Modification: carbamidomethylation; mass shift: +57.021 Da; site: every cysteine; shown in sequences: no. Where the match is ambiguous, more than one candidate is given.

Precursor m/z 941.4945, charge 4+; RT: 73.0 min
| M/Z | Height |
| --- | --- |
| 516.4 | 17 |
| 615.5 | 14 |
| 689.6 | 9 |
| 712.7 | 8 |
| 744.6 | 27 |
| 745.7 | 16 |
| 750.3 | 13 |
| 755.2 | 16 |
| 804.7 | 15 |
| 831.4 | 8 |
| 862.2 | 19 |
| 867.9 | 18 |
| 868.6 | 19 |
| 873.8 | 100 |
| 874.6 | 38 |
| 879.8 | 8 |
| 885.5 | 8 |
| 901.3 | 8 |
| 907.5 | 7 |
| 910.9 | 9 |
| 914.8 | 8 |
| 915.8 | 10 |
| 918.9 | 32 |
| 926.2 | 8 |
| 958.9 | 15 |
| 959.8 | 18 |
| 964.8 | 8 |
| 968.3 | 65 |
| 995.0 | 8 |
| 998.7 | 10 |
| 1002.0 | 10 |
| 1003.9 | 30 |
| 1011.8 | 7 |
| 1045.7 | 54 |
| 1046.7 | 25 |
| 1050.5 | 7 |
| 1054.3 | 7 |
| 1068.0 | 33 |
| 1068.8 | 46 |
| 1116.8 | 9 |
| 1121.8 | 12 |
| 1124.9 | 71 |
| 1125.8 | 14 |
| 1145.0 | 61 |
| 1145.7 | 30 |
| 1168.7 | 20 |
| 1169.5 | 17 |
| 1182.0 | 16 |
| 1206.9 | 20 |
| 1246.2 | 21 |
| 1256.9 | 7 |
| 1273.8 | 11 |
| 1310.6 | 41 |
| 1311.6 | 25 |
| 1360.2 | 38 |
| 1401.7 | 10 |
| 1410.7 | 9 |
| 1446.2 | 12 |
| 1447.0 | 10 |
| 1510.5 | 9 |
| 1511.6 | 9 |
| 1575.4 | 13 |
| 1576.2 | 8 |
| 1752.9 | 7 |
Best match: LN[Deamidated]GGAMRVPTPNVSLVDLVAELNQEVTAEEVNAALK
P(correct): 0.80
Alternative assignments: LNGGAMRVPTPN[Deamidated]VSLVDLVAELNQEVTAEEVNAALK 0.10; something else 0.10
The site of the modification is ambiguous.
Protein: Glyceraldehyde-3-phosphate dehydrogenase 1 (gapA, P09124)
Protein positions: 227-262
Protein's organism: Bacillus subtilis
Precursor neutral mass: 3761.949 Da
Peak annotations, assuming the first: y5 516.4; y6 615.5; y7 744.6; y7 M+1 745.7; b15(2+) 755.2; b16(2+) 804.7; b17(2+) 862.2; y8 873.8; y8 M+1 874.6; b18(2+) 918.9; y18(2+) 964.8; b19(2+) 968.3; b10 998.7; b20(2+) 1003.9; y10 1045.7; y10 M+1 1046.7; b22(2+) 1124.9; y11 1145.0; b23(2+) 1182.0; y12-NH3 1256.9; y12 1273.8; b25(2+) 1310.6; y13 1401.7; b27(2+) 1410.7; b28(2+) 1446.2; b29(2+) 1510.5; b34(2+) 1752.9

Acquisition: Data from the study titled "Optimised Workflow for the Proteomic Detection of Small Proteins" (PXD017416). Organism of origin: Bacillus subtilis subsp. subtilis str. 168. The sample: strain: 168 trp+; material: cells (intracellular proteins); extract: Lys-C digest; method: LTQ Orbitrap Elite, CID. Spectra were acquired by CID fragmentation. Expect fragment mass errors of up to 0.5 m/z.